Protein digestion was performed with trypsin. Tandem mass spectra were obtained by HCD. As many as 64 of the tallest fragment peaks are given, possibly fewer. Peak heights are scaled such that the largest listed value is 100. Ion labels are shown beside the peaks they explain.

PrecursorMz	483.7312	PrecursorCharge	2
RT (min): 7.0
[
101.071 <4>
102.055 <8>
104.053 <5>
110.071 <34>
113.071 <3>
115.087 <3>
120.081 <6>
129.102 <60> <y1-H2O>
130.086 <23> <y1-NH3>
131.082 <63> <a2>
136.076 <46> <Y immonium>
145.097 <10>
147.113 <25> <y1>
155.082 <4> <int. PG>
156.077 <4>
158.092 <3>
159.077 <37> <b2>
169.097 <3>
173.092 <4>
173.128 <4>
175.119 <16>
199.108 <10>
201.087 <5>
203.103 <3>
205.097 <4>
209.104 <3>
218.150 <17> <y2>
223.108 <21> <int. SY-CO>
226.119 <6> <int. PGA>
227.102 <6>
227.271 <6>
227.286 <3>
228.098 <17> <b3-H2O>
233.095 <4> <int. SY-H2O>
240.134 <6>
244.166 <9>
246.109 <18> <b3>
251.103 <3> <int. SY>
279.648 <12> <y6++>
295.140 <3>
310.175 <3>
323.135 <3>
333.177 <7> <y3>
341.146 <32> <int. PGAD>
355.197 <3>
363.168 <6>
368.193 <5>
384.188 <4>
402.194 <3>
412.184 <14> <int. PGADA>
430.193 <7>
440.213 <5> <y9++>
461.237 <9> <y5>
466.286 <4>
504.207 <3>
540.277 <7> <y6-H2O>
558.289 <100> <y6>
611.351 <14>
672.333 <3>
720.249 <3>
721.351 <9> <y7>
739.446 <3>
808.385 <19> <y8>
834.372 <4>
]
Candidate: SASYPGADAK, almost certain
Precursor neutral mass: 965.448 Da; Specificity: one end was not made by the enzyme